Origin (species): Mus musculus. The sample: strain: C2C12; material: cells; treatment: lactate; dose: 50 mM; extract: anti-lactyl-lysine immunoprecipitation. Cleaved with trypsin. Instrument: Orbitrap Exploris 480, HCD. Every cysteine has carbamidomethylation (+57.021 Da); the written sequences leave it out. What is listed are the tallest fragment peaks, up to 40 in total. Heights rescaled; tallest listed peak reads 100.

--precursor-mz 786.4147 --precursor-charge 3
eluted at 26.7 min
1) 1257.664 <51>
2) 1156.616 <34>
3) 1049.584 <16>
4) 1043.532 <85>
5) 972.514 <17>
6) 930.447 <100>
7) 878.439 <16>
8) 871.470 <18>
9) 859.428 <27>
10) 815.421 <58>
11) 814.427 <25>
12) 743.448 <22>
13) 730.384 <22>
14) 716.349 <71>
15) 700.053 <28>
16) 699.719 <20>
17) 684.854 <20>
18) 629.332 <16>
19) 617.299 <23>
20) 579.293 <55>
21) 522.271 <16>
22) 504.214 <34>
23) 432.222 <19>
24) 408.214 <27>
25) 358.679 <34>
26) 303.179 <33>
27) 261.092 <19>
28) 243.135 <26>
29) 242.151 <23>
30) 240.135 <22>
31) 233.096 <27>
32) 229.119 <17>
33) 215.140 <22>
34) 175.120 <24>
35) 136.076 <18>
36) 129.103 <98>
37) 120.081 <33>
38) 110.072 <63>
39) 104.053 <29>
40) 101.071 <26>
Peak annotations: 101.071 = immonium Q, 104.053 = immonium M, 110.072 = immonium H, 120.081 = immonium F, 175.120 = y1, 215.140 = int. TL, 229.119 = int. DL, 233.096 = a2, 242.151 = int. LQ, 243.135 = int. LE, 261.092 = b2, 303.179 = y2, 358.679 = y5++, 408.214 = y6++, 432.222 = y3, 504.214 = b4, 522.271 = y8++, 579.293 = y4, 617.299 = b5, 629.332 = y10++, 684.854 = y11-NH3++, 699.719 = y17+++, 700.053 = y17+++ isotope, 716.349 = y5, 730.384 = b6, 814.427 = y13++, 815.421 = y6, 859.428 = b7, 930.447 = y7, 972.514 = b8, 1043.532 = y8, 1156.616 = y9, 1257.664 = y10
Possible peptides:
1. MEKDLLELQTLIDVHFEQR [almost certain, 99%]
PTMs: none; Chemical formula: C104H169N27O33S; Precursor mass error: +5.3 ppm; Bond coverage: 16 of 18; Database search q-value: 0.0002; Species: Mus musculus; Neutral mass: 2356.222 Da